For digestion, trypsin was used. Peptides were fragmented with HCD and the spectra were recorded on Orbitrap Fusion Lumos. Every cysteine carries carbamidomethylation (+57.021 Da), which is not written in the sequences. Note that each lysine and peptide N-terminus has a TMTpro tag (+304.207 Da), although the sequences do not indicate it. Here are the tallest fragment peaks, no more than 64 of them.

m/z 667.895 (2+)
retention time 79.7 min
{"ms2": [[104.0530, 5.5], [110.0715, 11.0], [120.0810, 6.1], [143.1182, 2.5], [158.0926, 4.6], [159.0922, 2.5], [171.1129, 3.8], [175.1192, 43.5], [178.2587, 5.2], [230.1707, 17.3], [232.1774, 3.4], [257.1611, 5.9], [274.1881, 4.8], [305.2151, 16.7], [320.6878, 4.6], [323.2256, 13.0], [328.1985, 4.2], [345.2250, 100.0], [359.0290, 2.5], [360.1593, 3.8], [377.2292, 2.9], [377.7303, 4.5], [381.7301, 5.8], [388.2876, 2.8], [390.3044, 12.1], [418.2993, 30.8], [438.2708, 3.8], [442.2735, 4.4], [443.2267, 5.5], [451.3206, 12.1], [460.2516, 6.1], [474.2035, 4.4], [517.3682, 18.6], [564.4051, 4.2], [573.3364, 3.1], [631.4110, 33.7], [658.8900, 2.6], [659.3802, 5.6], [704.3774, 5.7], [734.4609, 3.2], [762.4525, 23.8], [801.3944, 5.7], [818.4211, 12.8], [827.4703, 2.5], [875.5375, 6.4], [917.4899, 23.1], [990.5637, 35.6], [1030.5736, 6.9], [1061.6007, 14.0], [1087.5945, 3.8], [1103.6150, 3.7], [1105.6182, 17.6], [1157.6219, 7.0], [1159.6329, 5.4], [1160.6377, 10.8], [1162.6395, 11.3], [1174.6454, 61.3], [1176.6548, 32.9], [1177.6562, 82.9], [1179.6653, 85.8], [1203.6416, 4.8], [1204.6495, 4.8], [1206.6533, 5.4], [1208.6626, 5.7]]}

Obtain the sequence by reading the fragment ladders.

For the precursor at m/z 667.895 in charge state 2+, the neutral mass is 1333.775 Da.

Reading from the C-terminal end, the y series starts at water plus a proton (19.018):
y1 175.1192: +156.1014 = R
y2 274.1881: +99.0689 = V
y3 345.2250: +71.0369 = A
y4 460.2516: +115.0266 = D
y5 573.3364: +113.0848 = L/I
y6 704.3774: +131.0410 = M
y7 818.4211: +114.0437 = N
y8 917.4899: +99.0688 = V
Beyond the last y ion, up to the whole peptide (MH+): 417.29 = L/I with the terminal +304.21

b series | from N-terminus | start H+ (1.007):
b1 418.2993: +417.2920 = L/I with the terminal +304.21
b2 517.3682: +99.0689 = V
b3 631.4110: +114.0428 = N
b4 762.4525: +131.0415 = M
b5 875.5375: +113.0850 = L/I
b6 990.5637: +115.0262 = D
b7 1061.6007: +71.0370 = A
Whole peptide (MH+, less water) minus the last b ion: 255.17 = a gap that may be R + V (this step gives no order)

Assigned peptide LVNMLDAVR, theoretical mass 1333.771 Da. The ladders do not distinguish L from I.

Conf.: firm
Ions assigned: 345.23 y3 | 175.12 y1 | 990.56 b6 | 631.41 b3 | 418.30 b1 | 762.45 b4 | 917.49 y8 | 517.37 b2 | 305.22 intact tag | 1061.60 b7 | 818.42 y7 | 390.30 a1 | 875.54 b5 | 460.25 y4 | 257.16 y2-17 | 801.39 y7-17 | 704.38 y6 | 659.38 prec-17^2 | 104.05 imm. M | 443.23 y4-17 | 274.19 y2 | 158.09 y1-17 | 474.20 internal NMLD | 328.20 y3-17 | 171.11 internal AV | 360.16 internal MLD | 734.46 a4 | 573.34 y5 | 658.89 prec-18^2 | 143.12 internal AV-28